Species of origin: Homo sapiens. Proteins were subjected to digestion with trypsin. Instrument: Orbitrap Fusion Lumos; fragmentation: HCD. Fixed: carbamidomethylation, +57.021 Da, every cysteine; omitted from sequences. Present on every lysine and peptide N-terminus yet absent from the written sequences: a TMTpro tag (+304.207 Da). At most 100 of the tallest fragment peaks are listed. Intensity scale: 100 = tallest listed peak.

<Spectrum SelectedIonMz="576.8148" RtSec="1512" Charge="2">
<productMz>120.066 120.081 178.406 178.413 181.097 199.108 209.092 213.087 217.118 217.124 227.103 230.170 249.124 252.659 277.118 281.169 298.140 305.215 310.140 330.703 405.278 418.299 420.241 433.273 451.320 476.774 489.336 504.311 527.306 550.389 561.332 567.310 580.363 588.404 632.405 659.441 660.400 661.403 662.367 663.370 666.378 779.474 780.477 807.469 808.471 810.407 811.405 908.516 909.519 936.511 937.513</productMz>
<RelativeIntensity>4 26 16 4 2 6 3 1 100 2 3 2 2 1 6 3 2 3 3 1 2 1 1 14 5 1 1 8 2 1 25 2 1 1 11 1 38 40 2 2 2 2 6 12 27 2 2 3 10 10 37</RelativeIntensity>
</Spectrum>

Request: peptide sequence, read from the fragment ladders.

At charge 2+, a precursor m/z of 576.8148 gives a neutral mass of 1151.615 Da.

b series, N-terminal residue first, counted from a proton (1.007):
b1 433.273: +432.266 = Q with the terminal +304.21
b2 504.311: +71.038 = A
b3 561.332: +57.021 = G
b4 660.400: +99.068 = V
b5 807.469: +147.069 = F
b6 936.511: +129.042 = E
From the last b ion to the whole peptide (MH+ - H2O): 198.10 = a gap, perhaps P + T

Result: QAGVFE{198.10}, incomplete where a mass is shown.

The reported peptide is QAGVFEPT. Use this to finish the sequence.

Gap 198.10 -> PT (198.100)
Total: 1151.615 Da calculated, 1151.615 Da from the precursor.

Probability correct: 99%
Interpreted peaks:
  120.07 y1
  120.08 imm(F)
  199.11 y2-H2O
  209.09 int. EP-H2O
  217.12 y2
  227.10 int. EP
  249.12 int. FE-CO
  277.12 int. FE
  305.22 intact tag
  405.28 a1
  433.27 b1
  504.31 b2
  561.33 b3
  632.41 a4
  660.40 b4
  779.47 a5
  807.47 b5
  908.52 a6
  936.51 b6